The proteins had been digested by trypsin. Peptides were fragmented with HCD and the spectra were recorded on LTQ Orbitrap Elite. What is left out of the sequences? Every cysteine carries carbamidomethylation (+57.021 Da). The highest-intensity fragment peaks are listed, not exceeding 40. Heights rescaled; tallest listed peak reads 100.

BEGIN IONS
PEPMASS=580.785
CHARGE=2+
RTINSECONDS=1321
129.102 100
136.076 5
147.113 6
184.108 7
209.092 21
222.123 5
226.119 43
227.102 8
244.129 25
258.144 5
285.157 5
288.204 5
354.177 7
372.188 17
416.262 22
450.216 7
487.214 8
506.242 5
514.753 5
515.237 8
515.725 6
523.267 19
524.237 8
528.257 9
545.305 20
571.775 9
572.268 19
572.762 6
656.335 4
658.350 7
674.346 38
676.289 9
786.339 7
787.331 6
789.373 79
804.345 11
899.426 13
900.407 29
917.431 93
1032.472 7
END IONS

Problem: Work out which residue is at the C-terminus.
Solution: K = lysine.

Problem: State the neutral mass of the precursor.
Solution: The calculation (m/z − 1.00728) × 2 returns 1159.555 Da.

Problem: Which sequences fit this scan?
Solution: KDCVGPEVEK
ID confidence: 99%

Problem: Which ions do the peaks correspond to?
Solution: {"129.10": "y1-H2O+", "917.43": "y8+", "226.12": "b2-H2O+", "900.41": "y8-NH3+", "244.13": "b2+", "572.27": "precursor-NH3++", "899.43": "y8-H2O+", "571.78": "precursor-H2O++", "227.10": "b2-NH3+", "786.34": "b7+", "1032.47": "y9+", "450.22": "y8-H2O++", "658.35": "y6+", "147.11": "y1+", "258.14": "y2-H2O+"}

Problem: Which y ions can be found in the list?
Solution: y1, y6, y8 and y9.